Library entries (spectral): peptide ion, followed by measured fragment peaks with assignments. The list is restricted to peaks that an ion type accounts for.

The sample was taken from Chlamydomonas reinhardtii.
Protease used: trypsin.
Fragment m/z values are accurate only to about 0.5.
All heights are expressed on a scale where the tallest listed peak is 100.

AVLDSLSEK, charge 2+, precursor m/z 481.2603
	143.10  9 "a2"
	171.14  20 "b2"
	284.23  6 "b3"
	363.23  5 "y3"
	396.38  20 "y7²⁺"
	399.21  4 "b4"
	445.93  3 "y8²⁺"
	472.66  57 "prec-H2O²⁺"
	563.37  6 "y5"
	564.34  2 "y5 M+1"
	599.36  3 "b6"
	678.36  26 "y6"
	679.47  9 "y6 M+1"
	791.47  100 "y7"
	792.43  44 "y7 M+1"
Reliability: secure, 99%